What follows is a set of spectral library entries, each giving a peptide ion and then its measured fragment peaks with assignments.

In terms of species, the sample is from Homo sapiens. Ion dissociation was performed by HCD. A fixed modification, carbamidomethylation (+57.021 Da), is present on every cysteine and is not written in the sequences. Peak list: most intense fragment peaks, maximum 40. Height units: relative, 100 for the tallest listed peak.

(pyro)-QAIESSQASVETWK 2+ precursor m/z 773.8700
120.081|63 / 129.102|78 [y1-18] / 130.086|60 [y1-17] / 147.113|99 [y1] / 243.109|11 / 243.134|54 [internal IE] / 268.165|42 [a3] / 294.181|100 /
296.160|76 [b3] / 299.141|12 / 305.991|17 / 333.191|15 [y2] / 405.211|19 / 425.202|43 [b4] / 434.238|45 [y3] / 490.141|42 /
494.266|27 / 502.544|11 / 512.237|16 [b5] / 563.285|63 [y4] / 568.702|13 / 631.331|12 / 650.310|11 / 662.354|20 [y5] /
715.285|14 / 715.785|43 / 749.387|68 [y6] / 798.362|15 [b8] / 820.418|48 [y7] / 853.447|11 / 908.294|20 / 948.478|34 [y8] /
979.330|51 / 1007.350|21 / 1035.510|54 [y9] / 1100.134|12 / 1108.375|31 / 1122.538|60 [y10] / 1136.390|41 / 1472.285|13
Confidence in the match: confident, 99%

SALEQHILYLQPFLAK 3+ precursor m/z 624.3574
120.082|12 [F immonium] / 131.082|54 [a2] / 136.076|17 [Y immonium] / 147.113|10 [y1] / 159.077|36 [b2] / 173.129|7 / 185.165|10 / 214.154|9 [internal LQ-28] /
217.136|8 [internal PF-28] / 242.149|10 [internal LQ] / 245.129|7 [internal PF] / 272.172|13 / 284.010|56 / 331.235|10 [y3] / 358.212|30 [internal PFL] / 395.166|9 [internal EQH] /
429.249|11 [internal PFLA] / 471.992|16 / 478.305|8 [y4] / 479.969|9 / 496.997|13 / 507.971|41 / 508.254|25 [internal LEQH] / 575.358|100 [y5] /
615.845|37 / 621.335|13 / 666.316|8 / 686.389|29 [y6-17] / 747.397|10 / 779.410|11 [b7] / 816.502|10 [y7] / 856.994|33 [y14^2] /
892.493|28 [b8] / 979.569|33 [y8] / 1007.532|16 / 1056.570|12 / 1092.651|32 [y9] / 1193.205|11 / 1207.712|9 / 1782.257|9
Confidence in the match: confident, 99%

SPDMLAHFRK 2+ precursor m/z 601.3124
110.072|63 [H immonium] / 120.081|21 [F immonium] / 129.103|37 [y1-18] / 130.086|15 [y1-17] / 136.076|79 / 147.113|29 [y1] / 157.098|48 [a2] / 159.093|16 /
175.119|38 / 185.093|32 [b2] / 201.123|15 / 213.087|45 [internal PD] / 271.176|11 / 282.107|14 [b3-18] / 293.113|12 / 300.120|100 [b3] /
303.213|11 [y2] / 314.208|15 / 344.128|13 [internal PDM] / 355.162|13 / 403.164|17 [a4] / 431.159|27 [b4] / 450.285|20 [y3] / 451.759|20 [y7^2] /
509.272|22 [y8^2] / 514.237|33 / 516.247|12 [a5] / 528.255|13 [b9^2] / 530.284|18 / 537.261|20 / 544.247|12 [b5] / 557.796|55 [y9^2] /
587.342|46 [y4] / 592.304|14 [precursor-18^2] / 657.356|12 / 658.379|87 [y5] / 677.303|12 / 771.464|55 [y6] / 902.511|28 [y7] / 1017.534|40 [y8]
Confidence in the match: confident, 99%

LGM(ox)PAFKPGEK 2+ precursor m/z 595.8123
120.048|6 / 124.039|9 / 129.102|18 [y1-18] / 130.086|6 [y1-17] / 141.101|8 [internal PA-28] / 147.112|6 [y1] / 169.097|15 [internal PA] / 170.128|7 /
171.112|20 [b2] / 188.037|6 / 226.118|6 / 252.133|6 / 254.149|27 [b3-64] / 276.170|15 [internal FK] / 284.122|8 [internal PGE] / 285.008|17 /
286.008|9 / 287.006|15 / 299.060|9 / 316.164|19 [internal PAF] / 318.146|37 [b3] / 355.068|24 / 357.066|42 / 412.218|14 [y4-18] /
430.228|98 [y4] / 437.243|51 [y8^2] / 444.258|19 [internal PAFK] / 478.762|12 [y9-64^2] / 499.767|5 / 507.272|7 / 510.759|7 [y9^2] / 558.321|16 [y5] /
563.814|27 [precursor-64^2] / 569.304|6 [b6-64] / 705.389|23 [y6] / 727.377|11 / 745.387|10 / 776.424|15 [y7] / 855.471|6 [y8-18] / 873.478|100 [y8]
Confidence in the match: confident, 99%

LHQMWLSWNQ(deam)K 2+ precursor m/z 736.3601
110.072|43 [H immonium] / 120.081|7 / 129.103|12 [y1-18] / 130.066|5 / 130.087|8 [y1-17] / 136.076|4 / 147.113|11 [y1] / 155.093|3 /
159.092|14 [W immonium] / 166.062|33 / 178.134|11 / 223.156|23 [a2] / 234.124|30 / 240.135|6 / 249.098|4 / 251.151|100 [b2] /
258.146|10 [y2-18] / 266.126|10 [internal HQ] / 276.156|6 [y2] / 373.173|6 [y3-17] / 379.209|37 [b3] / 390.199|14 [y3] / 429.161|4 / 446.185|4 [internal QMW] /
510.251|9 [b4] / 576.278|10 [y4] / 646.290|4 [y5-17] / 662.299|5 / 663.310|23 [y5] / 679.820|26 [y10^2] / 696.329|7 [b5] / 727.855|4 [precursor-17^2] /
728.350|4 / 776.398|12 [y6] / 809.408|6 [b6] / 962.477|13 [y7] / 1093.516|22 [y8] / 1203.566|5 [y9-18] / 1204.547|14 [y9-17] / 1221.574|32 [y9]
Confidence in the match: confident, 99%